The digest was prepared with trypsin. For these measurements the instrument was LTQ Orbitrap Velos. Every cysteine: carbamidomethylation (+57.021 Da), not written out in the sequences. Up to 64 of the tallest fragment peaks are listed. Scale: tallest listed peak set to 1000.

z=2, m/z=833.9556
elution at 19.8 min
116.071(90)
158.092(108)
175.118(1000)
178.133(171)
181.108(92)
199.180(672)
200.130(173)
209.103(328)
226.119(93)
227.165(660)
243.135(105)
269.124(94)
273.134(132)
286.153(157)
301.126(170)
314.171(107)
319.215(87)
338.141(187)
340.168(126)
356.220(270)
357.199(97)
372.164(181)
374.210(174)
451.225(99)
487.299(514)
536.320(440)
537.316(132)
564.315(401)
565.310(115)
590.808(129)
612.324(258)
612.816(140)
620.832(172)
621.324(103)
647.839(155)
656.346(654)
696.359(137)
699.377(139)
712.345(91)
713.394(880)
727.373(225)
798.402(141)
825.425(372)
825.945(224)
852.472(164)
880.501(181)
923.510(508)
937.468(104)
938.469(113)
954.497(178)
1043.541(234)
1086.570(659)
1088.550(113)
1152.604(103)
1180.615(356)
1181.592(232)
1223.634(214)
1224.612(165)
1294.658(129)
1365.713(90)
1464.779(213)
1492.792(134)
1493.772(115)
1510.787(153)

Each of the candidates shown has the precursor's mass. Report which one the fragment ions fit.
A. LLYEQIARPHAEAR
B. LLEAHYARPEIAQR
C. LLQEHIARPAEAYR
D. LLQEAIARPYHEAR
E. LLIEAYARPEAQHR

(B)

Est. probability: 0.99
Assignments: y1+ = 175.118, y3+ = 374.210, y4+ = 487.299, y6+ = 713.394, y10++ = 620.832, y11++ = 656.346, b3+ = 356.220, b5+ = 564.315, b6+ = 727.373, b7+ = 798.402, b8+ = 954.497, b10+ = 1180.615, b10++ = 590.808, b13+ = 1492.792, y1-NH3+ = 158.092, y2-NH3+ = 286.153, y6-NH3+ = 696.359, y7-NH3+ = 852.472, y8-NH3+ = 923.510, y9-NH3+ = 1086.570, y10-NH3+ = 1223.634, y10-NH3++ = 612.324, y11-NH3+ = 1294.658, y11-NH3++ = 647.839, y12-NH3++ = 712.345, a2+ = 199.180, a5+ = 536.320, a6+ = 699.377, int AH-CO = 181.108, int AH = 209.103, int LE = 243.135, int LEA = 314.171, int AHY = 372.164